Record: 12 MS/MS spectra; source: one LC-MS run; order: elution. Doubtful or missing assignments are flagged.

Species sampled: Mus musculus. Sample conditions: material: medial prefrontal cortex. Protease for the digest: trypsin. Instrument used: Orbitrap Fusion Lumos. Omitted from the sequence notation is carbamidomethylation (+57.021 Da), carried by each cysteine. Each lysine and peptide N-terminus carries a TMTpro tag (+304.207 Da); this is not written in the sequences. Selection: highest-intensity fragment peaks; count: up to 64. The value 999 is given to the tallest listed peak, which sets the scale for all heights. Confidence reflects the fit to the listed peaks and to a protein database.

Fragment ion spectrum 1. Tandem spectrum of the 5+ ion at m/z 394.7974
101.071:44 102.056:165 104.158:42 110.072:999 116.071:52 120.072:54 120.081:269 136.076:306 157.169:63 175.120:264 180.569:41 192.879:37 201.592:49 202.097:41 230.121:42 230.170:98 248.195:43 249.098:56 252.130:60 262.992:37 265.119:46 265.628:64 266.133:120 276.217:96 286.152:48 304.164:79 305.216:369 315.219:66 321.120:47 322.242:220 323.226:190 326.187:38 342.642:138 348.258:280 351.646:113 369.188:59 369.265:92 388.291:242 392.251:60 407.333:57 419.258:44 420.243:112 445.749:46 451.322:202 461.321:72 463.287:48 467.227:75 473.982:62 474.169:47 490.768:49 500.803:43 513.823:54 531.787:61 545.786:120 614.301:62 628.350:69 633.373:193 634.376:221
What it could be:
1) RHYEAEHEFYER, 90%
Explained intensity: 42%; Observed mass: 1968.951 Da
Matched peaks: 175.120 is y1+; 304.164 is y2+; 467.227 is y3+; 614.301 is y4+; 461.321 is b1+; 445.749 is b4++; 545.786 is b6++; 286.152 is y2-H2O+; 102.056 is E immonium; 110.072 is H immonium; 120.081 is F immonium; 136.076 is Y immonium; 305.216 is cleaved tag

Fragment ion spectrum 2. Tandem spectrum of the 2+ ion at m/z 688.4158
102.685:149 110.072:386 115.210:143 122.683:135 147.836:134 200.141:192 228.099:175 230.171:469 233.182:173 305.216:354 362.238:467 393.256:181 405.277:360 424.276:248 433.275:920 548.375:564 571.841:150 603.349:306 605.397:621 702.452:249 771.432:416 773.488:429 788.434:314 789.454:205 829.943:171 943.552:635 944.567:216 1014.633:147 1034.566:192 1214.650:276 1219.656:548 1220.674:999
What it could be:
1) GAPGSPGPK, 70%
Observed mass: 1374.817 Da
Matched peaks: 548.375 is y2+; 605.397 is y3+; 702.452 is y4+; 943.552 is y7+; 362.238 is b1+; 433.275 is b2+; 771.432 is b6+; 405.277 is a2+; 305.216 is cleaved tag

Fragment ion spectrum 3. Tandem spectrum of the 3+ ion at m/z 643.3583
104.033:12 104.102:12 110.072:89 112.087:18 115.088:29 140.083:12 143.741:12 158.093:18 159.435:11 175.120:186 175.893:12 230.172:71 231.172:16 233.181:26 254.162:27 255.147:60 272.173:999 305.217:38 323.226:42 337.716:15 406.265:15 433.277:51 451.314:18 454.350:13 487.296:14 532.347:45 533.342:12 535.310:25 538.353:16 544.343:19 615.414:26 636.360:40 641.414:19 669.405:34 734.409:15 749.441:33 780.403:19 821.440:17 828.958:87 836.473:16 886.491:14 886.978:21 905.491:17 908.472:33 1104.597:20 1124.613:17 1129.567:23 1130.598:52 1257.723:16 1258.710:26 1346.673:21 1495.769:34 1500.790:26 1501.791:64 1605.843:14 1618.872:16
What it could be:
1) TETLSSGKEDPR, 85%
Explained intensity: 60%; Observed mass: 1927.053 Da
Matched peaks: 175.120 is y1+; 272.173 is y2+; 406.265 is b1+; 535.310 is b2+; 636.360 is b3+; 749.441 is b4+; 836.473 is b5+; 828.958 is b10++; 158.093 is y1-NH3+; 254.162 is y2-H2O+; 255.147 is y2-NH3+; 905.491 is b6-H2O+; 734.409 is int. GKED; 112.087 is R-NH3 immonium; 305.217 is cleaved tag

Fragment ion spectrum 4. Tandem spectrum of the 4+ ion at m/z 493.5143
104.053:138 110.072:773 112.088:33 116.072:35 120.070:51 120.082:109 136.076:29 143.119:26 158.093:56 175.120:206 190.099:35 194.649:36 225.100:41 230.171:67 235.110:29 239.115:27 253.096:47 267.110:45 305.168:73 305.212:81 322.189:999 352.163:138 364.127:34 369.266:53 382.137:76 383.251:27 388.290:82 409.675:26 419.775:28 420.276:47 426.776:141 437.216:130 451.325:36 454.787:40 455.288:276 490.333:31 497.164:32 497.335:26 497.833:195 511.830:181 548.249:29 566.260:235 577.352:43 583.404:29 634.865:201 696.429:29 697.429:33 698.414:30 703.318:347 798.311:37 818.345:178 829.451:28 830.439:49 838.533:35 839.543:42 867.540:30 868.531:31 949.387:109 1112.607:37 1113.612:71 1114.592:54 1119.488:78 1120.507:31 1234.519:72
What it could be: none found
Observed mass: 1970.028 Da

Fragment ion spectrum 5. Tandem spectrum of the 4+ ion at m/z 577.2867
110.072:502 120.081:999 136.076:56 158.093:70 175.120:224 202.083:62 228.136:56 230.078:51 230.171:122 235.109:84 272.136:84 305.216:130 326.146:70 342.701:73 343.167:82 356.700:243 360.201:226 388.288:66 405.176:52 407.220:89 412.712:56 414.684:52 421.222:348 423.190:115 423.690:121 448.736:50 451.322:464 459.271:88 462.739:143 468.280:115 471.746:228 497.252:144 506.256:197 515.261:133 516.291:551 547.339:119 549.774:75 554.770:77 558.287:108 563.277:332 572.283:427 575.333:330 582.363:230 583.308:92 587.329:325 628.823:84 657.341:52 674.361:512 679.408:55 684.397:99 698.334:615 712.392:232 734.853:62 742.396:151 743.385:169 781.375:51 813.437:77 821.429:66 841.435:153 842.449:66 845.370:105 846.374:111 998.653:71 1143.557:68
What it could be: no reliable match
Observed mass: 2305.118 Da

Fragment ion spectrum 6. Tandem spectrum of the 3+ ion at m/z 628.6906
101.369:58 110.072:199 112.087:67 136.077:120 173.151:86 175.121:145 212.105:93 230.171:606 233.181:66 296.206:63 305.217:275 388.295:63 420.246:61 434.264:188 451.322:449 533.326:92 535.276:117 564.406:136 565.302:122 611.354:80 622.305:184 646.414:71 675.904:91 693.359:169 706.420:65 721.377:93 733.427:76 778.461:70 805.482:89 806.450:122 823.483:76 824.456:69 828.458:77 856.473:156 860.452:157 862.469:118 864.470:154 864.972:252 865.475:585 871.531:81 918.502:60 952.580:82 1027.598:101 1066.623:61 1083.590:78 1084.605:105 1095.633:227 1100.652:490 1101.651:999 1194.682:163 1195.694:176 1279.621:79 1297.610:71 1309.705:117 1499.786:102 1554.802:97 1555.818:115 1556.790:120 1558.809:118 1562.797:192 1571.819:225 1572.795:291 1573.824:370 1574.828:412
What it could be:
1) DDSVRPNMTLK, 80%
Observed mass: 1883.050 Da
Matched peaks: 451.322 is y1+; 564.406 is y2+; 420.246 is b1+; 535.276 is b2+; 622.305 is b3+; 721.377 is b4+; 860.452 is b5-NH3+; 112.087 is R-NH3 immonium; 305.217 is cleaved tag

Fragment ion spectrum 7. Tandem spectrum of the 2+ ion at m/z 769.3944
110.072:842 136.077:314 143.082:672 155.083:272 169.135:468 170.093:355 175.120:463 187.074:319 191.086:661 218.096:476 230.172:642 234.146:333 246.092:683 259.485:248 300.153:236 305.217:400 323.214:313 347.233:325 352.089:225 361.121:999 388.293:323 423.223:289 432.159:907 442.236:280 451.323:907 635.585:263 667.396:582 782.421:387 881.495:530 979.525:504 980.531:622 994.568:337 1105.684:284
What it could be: unassigned
Observed mass: 1536.774 Da

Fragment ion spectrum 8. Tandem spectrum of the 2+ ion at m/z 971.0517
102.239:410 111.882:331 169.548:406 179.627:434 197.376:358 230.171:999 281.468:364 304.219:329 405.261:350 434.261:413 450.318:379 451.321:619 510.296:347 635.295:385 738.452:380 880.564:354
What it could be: no reliable match
Observed mass: 1940.089 Da

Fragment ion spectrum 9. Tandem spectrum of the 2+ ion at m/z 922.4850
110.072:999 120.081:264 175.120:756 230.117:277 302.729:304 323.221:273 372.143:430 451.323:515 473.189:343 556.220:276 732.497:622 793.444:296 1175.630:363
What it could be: unknown
Observed mass: 1842.955 Da

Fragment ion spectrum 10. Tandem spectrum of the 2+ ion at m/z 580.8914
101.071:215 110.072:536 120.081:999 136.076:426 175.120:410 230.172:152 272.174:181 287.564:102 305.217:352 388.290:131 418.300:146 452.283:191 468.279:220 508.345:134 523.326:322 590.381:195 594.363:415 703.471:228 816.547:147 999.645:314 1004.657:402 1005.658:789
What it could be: unidentified
Observed mass: 1159.768 Da

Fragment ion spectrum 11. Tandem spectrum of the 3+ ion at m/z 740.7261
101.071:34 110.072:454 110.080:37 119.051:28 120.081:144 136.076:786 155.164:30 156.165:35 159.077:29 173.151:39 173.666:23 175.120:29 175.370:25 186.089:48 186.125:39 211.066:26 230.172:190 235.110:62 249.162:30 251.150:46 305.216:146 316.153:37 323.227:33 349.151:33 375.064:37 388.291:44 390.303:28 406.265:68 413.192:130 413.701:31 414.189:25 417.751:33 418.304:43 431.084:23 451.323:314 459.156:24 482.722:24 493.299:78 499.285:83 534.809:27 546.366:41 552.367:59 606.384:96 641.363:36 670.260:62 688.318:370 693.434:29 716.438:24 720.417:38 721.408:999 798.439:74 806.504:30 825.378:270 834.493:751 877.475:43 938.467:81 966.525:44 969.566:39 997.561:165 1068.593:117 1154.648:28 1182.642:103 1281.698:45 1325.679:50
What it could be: unidentified
Observed mass: 2219.156 Da

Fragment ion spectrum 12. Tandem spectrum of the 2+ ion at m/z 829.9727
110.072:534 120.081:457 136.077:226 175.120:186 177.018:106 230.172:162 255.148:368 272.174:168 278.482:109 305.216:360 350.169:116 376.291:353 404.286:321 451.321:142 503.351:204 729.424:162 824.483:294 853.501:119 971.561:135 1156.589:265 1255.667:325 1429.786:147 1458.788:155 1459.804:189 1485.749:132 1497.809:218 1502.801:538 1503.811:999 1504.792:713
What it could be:
1) VVYSAFLMATPR, 85%
Explained intensity: 45%; Observed mass: 1657.931 Da
Matched peaks: 175.120 is y1+; 272.174 is y2+; 1156.589 is y10+; 1255.667 is y11+; 404.286 is b1+; 503.351 is b2+; 824.483 is b5+; 971.561 is b6+; 255.148 is y2-NH3+; 376.291 is a1+; 120.081 is F immonium; 136.077 is Y immonium; 305.216 is cleaved tag